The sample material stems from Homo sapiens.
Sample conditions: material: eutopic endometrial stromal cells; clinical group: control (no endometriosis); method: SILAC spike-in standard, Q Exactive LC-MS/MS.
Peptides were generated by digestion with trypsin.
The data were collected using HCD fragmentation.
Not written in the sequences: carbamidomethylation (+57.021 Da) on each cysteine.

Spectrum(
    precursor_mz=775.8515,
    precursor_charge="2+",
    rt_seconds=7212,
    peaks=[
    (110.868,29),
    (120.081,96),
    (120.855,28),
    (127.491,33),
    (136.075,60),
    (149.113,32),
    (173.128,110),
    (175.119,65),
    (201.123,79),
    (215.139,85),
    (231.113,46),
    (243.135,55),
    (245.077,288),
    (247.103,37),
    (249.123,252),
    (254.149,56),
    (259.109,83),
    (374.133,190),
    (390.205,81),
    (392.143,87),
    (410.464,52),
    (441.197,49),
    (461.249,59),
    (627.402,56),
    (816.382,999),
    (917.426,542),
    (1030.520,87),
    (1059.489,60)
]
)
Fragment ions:
  175.119 y1
  461.249 y4
  816.382 y7
  917.426 y8
  1030.520 y9
  392.143 b3
  259.109 b2-H2O
  374.133 b3-H2O
  249.123 a2
  215.139 int. LT
  243.135 int. Q(deam)L
  245.077 int. DQ(deam)
  120.081 immonium F
Candidates, best first: {"EFDQ(deam)LTPEESQAR": "confident, 98%"}
Modified residues: deamidation on Q4 | Molecular formula: C65H99N17O27 | Error: -0.8 ppm | Protein match: Reticulocalbin-3 (RCN3, Q96D15) | Residues: 67-79